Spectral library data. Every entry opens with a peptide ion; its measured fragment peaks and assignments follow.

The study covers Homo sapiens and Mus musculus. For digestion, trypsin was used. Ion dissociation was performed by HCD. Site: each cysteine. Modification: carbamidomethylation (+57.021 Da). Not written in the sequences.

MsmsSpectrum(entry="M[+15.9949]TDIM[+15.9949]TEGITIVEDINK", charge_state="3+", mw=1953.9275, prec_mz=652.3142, msms={110.071: 37, 120.081: 100, 129.102: (52, "y1-H2O"), 130.086: (19, "y1-NH3"), 136.075: 49, 143.118: 35, 147.113: (37, "y1"), 149.074: 15, 157.097: 11, 159.091: 11, 159.113: 12, 171.112: 16, 173.092: 12, 173.128: 16, 175.119: 32, 183.149: 11, 185.164: 28, 187.144: 39, 197.128: 21, 199.180: 10, 201.123: 22, 213.160: 32, 215.138: 43, 225.122: 11, 226.119: 11, 229.119: 19, 243.134: 14, 249.090: (10, "b2"), 260.106: 29, 261.155: (20, "y2"), 319.109: 11, 344.148: 11, 361.182: 14, 373.189: 11, 477.203: (10, "b4"), 489.265: (11, "y4"), 495.768: 28, 507.778: 10, 531.284: 13, 537.285: 14, 546.292: 18, 588.314: 62, 618.308: (20, "y5"), 624.235: (10, "b5"), 634.303: 11, 643.286: 10, 701.392: 25, 717.378: (61, "y6"), 777.333: 13, 819.453: 20, 830.452: (37, "y7"), 847.361: 11, 874.456: 11, 876.401: 13, 893.476: 10, 911.345: (17, "b8"), 931.513: (43, "y8"), 964.490: 13, 990.528: 54, 1005.432: 12, 1014.543: 12, 1044.563: 11, 1045.610: 38, 1091.567: 29})
Match confidence: 0.99

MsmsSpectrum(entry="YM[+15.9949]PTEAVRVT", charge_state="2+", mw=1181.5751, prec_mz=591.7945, msms={110.071: 5, 115.087: 2, 120.080: 2, 129.102: 6, 130.086: 2, 136.040: 3, 136.075: (23, "Y immonium"), 141.102: 2, 145.097: 3, 147.113: 4, 169.098: 2, 171.114: (2, "int AV"), 173.092: 3, 175.119: 2, 185.094: 1, 185.165: 2, 199.108: (3, "int PT"), 213.086: 2, 213.159: 1, 219.112: 10, 224.139: 2, 230.081: 64, 247.108: (3, "b2-CH4SO"), 262.151: 3, 294.080: 2, 311.105: (12, "b2"), 328.149: (1, "int PTE"), 342.205: 1, 375.235: (3, "y3"), 399.187: (2, "int PTEA"), 436.745: (11, "y8^2"), 443.238: 3, 474.305: (1, "y4"), 478.264: (3, "y9-CH4SO^2"), 493.313: 2, 510.266: (2, "y9^2"), 515.320: 2, 545.340: (6, "y5"), 558.299: 1, 559.793: (5, "precursor-CH4SO^2"), 637.333: 2, 654.355: (2, "int PTEAVR"), 673.387: 2, 674.382: (7, "y6"), 678.313: 1, 700.348: 2, 709.879: 3, 725.429: 1, 728.404: 1, 736.407: 1, 738.324: 1, 753.420: 2, 757.408: 1, 771.396: 1, 775.433: (7, "y7"), 785.420: 2, 786.389: 1, 788.411: 1, 789.403: 2, 810.481: 2, 828.469: 2, 854.472: (5, "y8-H2O"), 872.483: (100, "y8"), 885.470: 3})
Match confidence: 0.99

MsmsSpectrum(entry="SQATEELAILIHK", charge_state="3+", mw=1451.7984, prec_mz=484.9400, msms={110.071: (5, "H immonium"), 120.081: 100, 129.102: (8, "y1-H2O"), 130.086: (5, "y1-NH3"), 136.076: 4, 143.118: 2, 145.097: 1, 147.113: (10, "y1"), 155.081: 2, 157.133: 1, 159.091: 2, 165.102: 1, 173.092: 2, 173.128: 1, 175.119: 2, 181.060: 3, 199.180: 3, 201.123: 2, 203.102: 1, 213.087: 1, 216.097: (5, "b2"), 227.175: 1, 231.094: 2, 251.150: 1, 259.093: 1, 260.105: 2, 260.197: 2, 266.160: (2, "y2-H2O"), 267.149: (39, "y2-NH3"), 276.134: 4, 284.123: 2, 284.171: (6, "y2"), 288.137: 2, 295.143: 6, 317.217: 9, 329.189: 1, 347.733: (1, "y6^2"), 360.139: (2, "int TEE"), 397.256: (3, "y3"), 399.170: 4, 403.218: 1, 411.730: 3, 416.286: 8, 423.200: 2, 501.279: 1, 510.339: (5, "y4"), 512.262: 1, 529.279: 1, 547.327: 15, 623.424: (4, "y5"), 646.264: (1, "b6"), 657.375: 8, 658.359: 18, 670.852: 2, 675.384: 38, 694.459: (7, "y6"), 769.393: 3, 770.407: 1, 787.414: 2, 805.427: 2, 807.544: (4, "y7"), 822.453: 26, 936.585: (3, "y8"), 1065.630: (1, "y9")})
Match confidence: 0.99

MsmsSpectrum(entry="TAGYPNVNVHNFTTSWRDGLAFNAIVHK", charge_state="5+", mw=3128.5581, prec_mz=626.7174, msms={110.071: (33, "H immonium"), 120.081: (100, "F immonium"), 129.102: (17, "y1-H2O"), 136.075: (54, "Y immonium"), 145.097: (98, "a2"), 147.113: (15, "y1"), 173.092: (54, "b2"), 183.149: 15, 193.097: 51, 211.144: 8, 212.103: (19, "b3-H2O"), 217.133: 14, 230.113: (37, "b3"), 284.171: (20, "y2"), 323.653: 8, 326.674: 14, 348.723: 12, 365.182: 24, 372.179: 15, 383.239: (14, "y3"), 388.196: 16, 431.715: 20, 445.712: 9, 486.305: 46, 496.326: (9, "y4"), 555.289: 9, 567.363: (11, "y5"), 646.296: 45, 680.847: 15, 681.097: 16, 681.381: 14, 685.108: 44, 685.354: 56, 685.600: 32, 685.842: 13, 696.442: 72, 724.356: 9, 738.710: (9, "y19^3"), 748.360: 10, 783.476: 14, 810.079: 8, 822.496: 9, 840.494: 65, 842.769: (9, "y22^3"), 857.949: (11, "y15^2"), 862.419: 10, 880.786: (19, "y23^3"), 884.766: 8, 890.418: 51, 892.414: 8, 907.464: 13, 908.479: (16, "y16^2"), 913.137: (35, "y24^3"), 919.952: 10, 955.468: 28, 987.560: 29, 1029.008: 9, 1029.496: 10, 1037.489: 12, 1039.037: (13, "y18^2"), 1094.507: 11, 1107.563: (13, "y19^2"), 1121.547: 8, 1181.536: 16})
Match confidence: 0.99

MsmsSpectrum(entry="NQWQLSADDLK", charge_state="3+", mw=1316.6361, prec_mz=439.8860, msms={110.071: 9, 120.081: 30, 129.066: 24, 129.102: (53, "y1-H2O"), 130.065: 19, 130.086: (17, "y1-NH3"), 131.082: 9, 132.077: 12, 136.075: 7, 143.118: 9, 147.113: (35, "y1"), 157.097: 7, 159.076: 7, 159.092: (25, "W immonium"), 170.060: 4, 170.093: 9, 175.119: 7, 181.060: 14, 183.113: 6, 197.128: 4, 198.087: 7, 199.181: 4, 201.124: 7, 215.100: 5, 219.116: 4, 226.082: (8, "b2-NH3"), 228.134: 7, 243.108: (29, "b2"), 244.165: 21, 245.059: 5, 255.144: 8, 260.197: (26, "y2"), 262.085: 32, 265.129: 7, 272.171: 6, 294.181: 30, 302.097: (8, "int ADD"), 315.142: 5, 359.135: 16, 375.224: (7, "y3"), 389.130: (9, "int SADD"), 390.200: 5, 429.188: (14, "b3"), 430.203: 4, 446.215: 6, 480.264: 6, 487.235: 6, 490.249: (14, "y4"), 516.293: 44, 523.196: 5, 537.282: 39, 557.246: (10, "b4"), 561.287: (20, "y5"), 615.361: 11, 616.365: 14, 629.274: 5, 630.282: 7, 631.274: 5, 634.300: 6, 648.319: (33, "y6"), 652.308: 100, 751.377: 32, 761.403: (4, "y7"), 808.398: 64})
Match confidence: 0.99